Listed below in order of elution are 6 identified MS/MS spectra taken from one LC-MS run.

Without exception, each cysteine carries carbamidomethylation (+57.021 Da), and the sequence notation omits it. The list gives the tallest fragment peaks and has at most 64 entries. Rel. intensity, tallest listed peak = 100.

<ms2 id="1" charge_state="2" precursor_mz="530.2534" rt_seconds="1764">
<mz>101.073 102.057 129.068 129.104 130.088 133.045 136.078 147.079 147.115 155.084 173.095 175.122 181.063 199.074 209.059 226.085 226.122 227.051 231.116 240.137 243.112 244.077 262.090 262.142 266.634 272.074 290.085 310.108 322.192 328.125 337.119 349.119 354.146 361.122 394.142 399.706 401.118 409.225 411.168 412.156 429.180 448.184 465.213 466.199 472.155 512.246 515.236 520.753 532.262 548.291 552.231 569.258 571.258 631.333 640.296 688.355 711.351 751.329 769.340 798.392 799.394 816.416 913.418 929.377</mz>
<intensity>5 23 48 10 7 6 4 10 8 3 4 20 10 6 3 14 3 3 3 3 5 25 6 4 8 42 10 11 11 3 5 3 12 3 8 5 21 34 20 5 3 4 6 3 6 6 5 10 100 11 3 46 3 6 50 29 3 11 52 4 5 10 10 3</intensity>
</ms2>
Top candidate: ENQGVPMER (prob. 99%)
Modified residues: none
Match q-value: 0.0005
Explained peaks:
y1	175.12
y4	532.26
y4++	266.63
y5	631.33
y6	688.36
y7	816.42
b4	429.18
y4-NH3	515.24
y7-NH3	799.39
y7-H2O++	399.71
b2-H2O	226.09
b3-H2O	354.15
b4-H2O	411.17
b4-NH3	412.16
a1	102.06
imm(Q)	101.07
Apparently also in the isolation window: ECEACSFR [z=2] - b2 290.09, y2 322.19, y3 409.23, y4 569.26, y5 640.30, y6 769.34, y7 929.38

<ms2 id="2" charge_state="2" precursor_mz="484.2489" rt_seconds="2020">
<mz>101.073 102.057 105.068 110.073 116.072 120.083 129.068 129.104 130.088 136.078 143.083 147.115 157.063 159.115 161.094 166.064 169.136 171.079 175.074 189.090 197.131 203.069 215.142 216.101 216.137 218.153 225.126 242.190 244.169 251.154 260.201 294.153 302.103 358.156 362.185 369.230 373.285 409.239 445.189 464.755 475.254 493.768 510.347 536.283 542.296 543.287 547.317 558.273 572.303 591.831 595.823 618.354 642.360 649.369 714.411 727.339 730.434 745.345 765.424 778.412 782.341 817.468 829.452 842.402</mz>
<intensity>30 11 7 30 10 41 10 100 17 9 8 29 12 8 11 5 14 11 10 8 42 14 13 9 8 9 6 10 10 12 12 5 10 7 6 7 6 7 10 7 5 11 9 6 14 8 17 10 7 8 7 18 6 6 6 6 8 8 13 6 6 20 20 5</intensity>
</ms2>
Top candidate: SDFATVEAK (prob. 99%)
Modified residues: none
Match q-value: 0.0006
Explained peaks:
y1	147.12
y2	218.15
y5	547.32
y6	618.35
y7	765.42
b2	203.07
y1-H2O	129.10
y1-NH3	130.09
a2	175.07
imm(E)	102.06
imm(F)	120.08

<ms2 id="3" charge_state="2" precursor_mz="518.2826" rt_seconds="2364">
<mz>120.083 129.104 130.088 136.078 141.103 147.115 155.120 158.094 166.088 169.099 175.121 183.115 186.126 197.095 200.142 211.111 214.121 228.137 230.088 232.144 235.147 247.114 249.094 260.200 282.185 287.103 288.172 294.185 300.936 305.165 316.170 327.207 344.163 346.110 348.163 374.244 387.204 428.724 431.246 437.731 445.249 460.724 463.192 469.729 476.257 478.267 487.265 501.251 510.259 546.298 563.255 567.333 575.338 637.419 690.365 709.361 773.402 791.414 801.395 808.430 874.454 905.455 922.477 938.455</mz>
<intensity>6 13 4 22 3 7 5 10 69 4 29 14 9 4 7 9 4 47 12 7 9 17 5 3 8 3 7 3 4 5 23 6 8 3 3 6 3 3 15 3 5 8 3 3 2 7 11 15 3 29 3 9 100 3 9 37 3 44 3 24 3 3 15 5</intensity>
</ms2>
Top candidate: INVYGDNLK (prob. 99%)
Modified residues: none
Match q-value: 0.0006
Explained peaks:
y1	147.12
y2	260.20
y3	374.24
y5	546.30
y6	709.36
y7	808.43
y8	922.48
b2	228.14
b3	327.21
y1-H2O	129.10
y1-NH3	130.09
y8-NH3	905.46
b2-NH3	211.11
a2	200.14
int GDN	287.10
imm(Y)	136.08
Apparently also in the isolation window: VM[Oxidation]TDPFVGR [z=2] - y1 175.12, y2 232.14, b2 247.11, b3 348.16, b4 463.19, y5 575.34, y6 690.37, y7 791.41, y8 938.46

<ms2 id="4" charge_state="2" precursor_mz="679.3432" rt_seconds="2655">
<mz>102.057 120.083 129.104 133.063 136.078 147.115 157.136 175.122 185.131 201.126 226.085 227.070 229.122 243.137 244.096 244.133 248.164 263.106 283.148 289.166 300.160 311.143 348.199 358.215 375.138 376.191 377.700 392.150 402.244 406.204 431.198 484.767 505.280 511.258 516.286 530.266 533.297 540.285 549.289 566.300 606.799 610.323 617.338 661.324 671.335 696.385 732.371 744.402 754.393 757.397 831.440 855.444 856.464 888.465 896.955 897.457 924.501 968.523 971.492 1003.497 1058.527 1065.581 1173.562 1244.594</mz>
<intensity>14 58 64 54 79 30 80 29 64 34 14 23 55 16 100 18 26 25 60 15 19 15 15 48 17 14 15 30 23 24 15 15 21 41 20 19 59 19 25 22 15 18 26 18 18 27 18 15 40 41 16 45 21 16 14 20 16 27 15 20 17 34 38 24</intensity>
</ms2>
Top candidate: IADSDVFVYNSK (prob. 99%)
Modified residues: none
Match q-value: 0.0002
Explained peaks:
y1	147.12
y4	511.26
y5	610.32
y6	757.40
y7	856.46
y8	971.49
y9	1058.53
y10	1173.56
y11	1244.59
b2	185.13
b3	300.16
y1-H2O	129.10
a2	157.14
imm(F)	120.08
imm(Y)	136.08
Apparently also in the isolation window: DQMAIDKTM[Oxidation]IELDGTPNK [z=3] - b2 244.10, y3 358.22, b3 375.14, y5 516.29, y7 744.40

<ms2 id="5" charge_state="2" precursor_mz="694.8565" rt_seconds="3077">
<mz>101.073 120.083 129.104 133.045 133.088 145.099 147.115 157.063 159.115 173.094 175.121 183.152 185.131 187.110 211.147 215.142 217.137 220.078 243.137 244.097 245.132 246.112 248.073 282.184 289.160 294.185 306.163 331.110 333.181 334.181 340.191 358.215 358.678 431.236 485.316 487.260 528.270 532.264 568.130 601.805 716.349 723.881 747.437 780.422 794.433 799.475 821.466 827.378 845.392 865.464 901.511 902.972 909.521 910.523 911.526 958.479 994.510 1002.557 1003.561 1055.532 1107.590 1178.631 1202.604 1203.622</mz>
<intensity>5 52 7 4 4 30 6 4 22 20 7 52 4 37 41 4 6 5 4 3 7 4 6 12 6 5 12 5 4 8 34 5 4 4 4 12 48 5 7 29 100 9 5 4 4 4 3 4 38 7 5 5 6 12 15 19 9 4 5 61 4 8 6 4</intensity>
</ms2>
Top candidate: SVFPIEPSPEMR (prob. 99%)
Modified residues: none
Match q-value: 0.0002
Explained peaks:
y1	175.12
y2	306.16
y4	532.26
y6	716.35
y6++	358.68
y7	845.39
y8	958.48
y9	1055.53
y9++	528.27
y10	1202.60
y10++	601.81
b2	187.11
b3	334.18
b4	431.24
y7-H2O	827.38
a2	159.12
int PI-CO	183.15
int PI	211.15
int IE-CO	215.14
int FP-CO	217.14
int IE	243.14
int FP	245.13
int PIE	340.19
int FPI	358.22
int FPIE	487.26
imm(F)	120.08

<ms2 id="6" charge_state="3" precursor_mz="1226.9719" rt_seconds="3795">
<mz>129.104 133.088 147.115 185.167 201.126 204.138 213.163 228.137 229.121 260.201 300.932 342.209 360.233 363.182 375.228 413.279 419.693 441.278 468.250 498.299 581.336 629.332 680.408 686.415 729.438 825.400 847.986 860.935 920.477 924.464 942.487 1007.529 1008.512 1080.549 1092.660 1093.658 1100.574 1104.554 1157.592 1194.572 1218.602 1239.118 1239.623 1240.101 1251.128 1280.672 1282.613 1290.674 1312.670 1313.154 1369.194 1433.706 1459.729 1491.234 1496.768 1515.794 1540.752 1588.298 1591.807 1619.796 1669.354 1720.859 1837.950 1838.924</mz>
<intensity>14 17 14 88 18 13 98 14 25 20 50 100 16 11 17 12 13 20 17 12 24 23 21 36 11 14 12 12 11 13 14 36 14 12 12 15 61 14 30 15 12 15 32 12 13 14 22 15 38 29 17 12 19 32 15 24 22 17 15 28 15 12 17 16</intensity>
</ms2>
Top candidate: IVEVGTVDEIFYNPQHPYTWGLISSM[Oxidation]PTLDIK (prob. 99%)
Modified residues: oxidation on M26
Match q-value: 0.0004
Explained peaks:
y1	147.12
y2	260.20
y3	375.23
y6	686.42
y8	920.48
y9	1007.53
y12	1290.67
y16	1837.95
y19++	1100.57
y20++	1157.59
y21++	1239.12
y22++	1312.67
y23++	1369.19
y24++	1433.71
y25++	1491.23
y26++	1540.75
y28++	1619.80
y29++	1669.35
b2	213.16
b3	342.21
b4	441.28
b5	498.30
b9	942.49
y1-H2O	129.10
y13-NH3	1459.73
b6-H2O	581.34
b7-H2O	680.41
b9-H2O	924.46
a2	185.17
a4	413.28
int TV	201.13
int VE	229.12
int PQH	363.18
y21++ 13C	1239.62

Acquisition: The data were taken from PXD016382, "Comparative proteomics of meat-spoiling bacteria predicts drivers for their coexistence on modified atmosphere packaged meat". Recorded for this sample: material: bacterial cells; medium: meat simulation medium; time: exponential growth phase. For digestion, trypsin was used. Data were collected with HCD fragmentation on Q Exactive HF-X.